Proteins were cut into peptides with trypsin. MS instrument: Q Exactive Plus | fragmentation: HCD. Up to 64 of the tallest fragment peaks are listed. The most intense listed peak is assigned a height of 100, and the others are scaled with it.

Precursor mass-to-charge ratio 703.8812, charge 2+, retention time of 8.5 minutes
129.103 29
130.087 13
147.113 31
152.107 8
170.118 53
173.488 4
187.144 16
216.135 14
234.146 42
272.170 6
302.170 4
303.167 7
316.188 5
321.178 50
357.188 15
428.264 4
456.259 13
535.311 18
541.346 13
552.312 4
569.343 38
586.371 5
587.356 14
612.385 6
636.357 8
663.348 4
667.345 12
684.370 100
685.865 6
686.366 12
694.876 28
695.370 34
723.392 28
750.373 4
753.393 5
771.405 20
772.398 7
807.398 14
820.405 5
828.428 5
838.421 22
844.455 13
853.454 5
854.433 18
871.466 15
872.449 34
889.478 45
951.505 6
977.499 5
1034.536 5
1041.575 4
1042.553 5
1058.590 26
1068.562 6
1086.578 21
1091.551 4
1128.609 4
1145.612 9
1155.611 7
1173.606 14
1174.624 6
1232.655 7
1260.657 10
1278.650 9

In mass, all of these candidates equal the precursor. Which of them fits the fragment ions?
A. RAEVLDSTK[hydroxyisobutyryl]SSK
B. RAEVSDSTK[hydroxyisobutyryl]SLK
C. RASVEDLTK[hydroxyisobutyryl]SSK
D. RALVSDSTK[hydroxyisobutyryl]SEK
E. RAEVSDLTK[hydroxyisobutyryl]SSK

RAEVLDSTK[hydroxyisobutyryl]SSK, labeled A. In terms of matched b and y ions, the counts are 17 for A, 5 for B, 10 for C, 2 for D and 13 for E.

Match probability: 0.90
Fragment ions: 147.113 (y1) | 234.146 (y2) | 321.178 (y3) | 535.311 (y4) | 636.357 (y5) | 723.392 (y6) | 838.421 (y7) | 951.505 (y8) | 357.188 (b3) | 456.259 (b4) | 569.343 (b5) | 684.370 (b6) | 771.405 (b7) | 872.449 (b8) | 1086.578 (b9) | 1173.606 (b10) | 1260.657 (b11) | 129.103 (y1-H2O) | 130.087 (y1-NH3) | 216.135 (y2-H2O) | 303.167 (y3-H2O) | 820.405 (y7-H2O) | 1232.655 (y11-H2O) | 552.312 (b5-NH3) | 667.345 (b6-NH3) | 753.393 (b7-H2O) | 854.433 (b8-H2O) | 1068.562 (b9-H2O) | 1155.611 (b10-H2O) | 428.264 (a4) | 541.346 (a5) | 844.455 (a8) | 1058.590 (a9) | 694.876 (precursor-H2O++) | 695.370 (precursor-NH3++) | 302.170 (internal-K[hydroxyisobutyryl]S) | 316.188 (internal-TK[hydroxyisobutyryl])